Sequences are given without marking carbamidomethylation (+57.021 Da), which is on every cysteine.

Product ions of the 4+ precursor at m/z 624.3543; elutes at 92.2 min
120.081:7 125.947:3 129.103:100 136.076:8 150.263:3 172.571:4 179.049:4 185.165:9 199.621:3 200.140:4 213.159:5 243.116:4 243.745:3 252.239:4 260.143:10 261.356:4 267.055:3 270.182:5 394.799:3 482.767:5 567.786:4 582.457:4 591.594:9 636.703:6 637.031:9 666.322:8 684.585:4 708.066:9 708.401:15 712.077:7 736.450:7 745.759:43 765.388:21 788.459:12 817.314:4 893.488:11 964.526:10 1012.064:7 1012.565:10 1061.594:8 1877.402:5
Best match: MKLVDQVVRSFKVAKVFRENT
Chance of being right: 90%
Molecular formula: C112H188N32O30S; Monoisotopic mass: 2493.3890 Da; Intensity explained: 48%; Cleavages seen: 9 of 20; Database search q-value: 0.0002; Protein match: WD repeat-containing protein 82 (LOC113501566, A0A7E5WCY0); Position in protein: 2-22; Observed mass: 2493.388 Da
Peak assignments: 120.081 imm F, 243.116 b2-NH3, 260.143 b2, 482.767 y8++, 591.594 y20++++, 636.703 y16+++, 666.322 y5, 708.066 y18+++, 708.401 y18+++ 13C, 745.759 y19+++, 765.388 y6, 788.459 y20+++, 893.488 y7, 964.526 y8, 1012.064 y17++, 1012.565 y17++ 13C, 1061.594 y18++

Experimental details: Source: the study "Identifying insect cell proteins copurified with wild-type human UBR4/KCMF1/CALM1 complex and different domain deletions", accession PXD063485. The analysed material came from Trichoplusia ni. Conditions of this sample: strain: High Five cells; material: purified recombinant human UBR4/KCMF1/CALM1 complex with copurified insect proteins; extract: HisTrap affinity and size-exclusion purification. The digest was prepared with Asp-N. Instrument: Orbitrap Exploris 480, HCD.